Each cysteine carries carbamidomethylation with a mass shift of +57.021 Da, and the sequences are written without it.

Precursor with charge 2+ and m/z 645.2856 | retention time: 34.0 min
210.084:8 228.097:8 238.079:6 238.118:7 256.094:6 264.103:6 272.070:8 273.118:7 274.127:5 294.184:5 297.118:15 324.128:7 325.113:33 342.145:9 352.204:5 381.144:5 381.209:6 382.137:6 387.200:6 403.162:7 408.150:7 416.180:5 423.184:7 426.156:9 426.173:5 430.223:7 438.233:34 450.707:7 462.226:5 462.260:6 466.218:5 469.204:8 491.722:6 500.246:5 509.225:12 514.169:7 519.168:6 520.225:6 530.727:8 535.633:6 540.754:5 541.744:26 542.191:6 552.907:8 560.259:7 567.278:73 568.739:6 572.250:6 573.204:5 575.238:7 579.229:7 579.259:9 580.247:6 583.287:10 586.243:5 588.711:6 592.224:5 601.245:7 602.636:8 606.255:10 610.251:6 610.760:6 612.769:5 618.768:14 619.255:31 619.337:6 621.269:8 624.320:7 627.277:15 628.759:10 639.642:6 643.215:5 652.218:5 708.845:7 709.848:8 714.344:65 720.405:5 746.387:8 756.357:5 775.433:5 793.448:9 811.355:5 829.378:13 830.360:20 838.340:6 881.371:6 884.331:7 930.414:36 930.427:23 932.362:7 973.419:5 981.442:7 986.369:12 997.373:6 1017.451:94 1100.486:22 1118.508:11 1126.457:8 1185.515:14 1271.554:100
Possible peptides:
  NGTSTDFEGSFK: 99%
Elemental formula: C55H80N14O22
Monoisotopic mass: 1288.5572 Da
Share of listed intensity explained: 34%
Order not shown by the fragments: N1-G2, F11-K12
Peak annotations:
| m/z | ion |
|---|---|
| 294.184 | y2 |
| 381.209 | y3 |
| 438.233 | y4 |
| 567.278 | y5 |
| 714.344 | y6 |
| 829.378 | y7 |
| 930.414 | y8 |
| 1017.451 | y9 |
| 509.225 | y9²⁺ |
| 1118.508 | y10 |
| 273.118 | b3 |
| 811.355 | y7-H2O |
| 1100.486 | y10-H2O |
| 579.259 | y11-H2O²⁺ |
| 256.094 | b3-NH3 |
| 342.145 | b4-H2O |

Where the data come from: The material is from Flavobacterium johnsoniae. Recorded for this sample: medium: CYE medium. The proteins had been digested by trypsin. Which instrument? timsTOF Pro.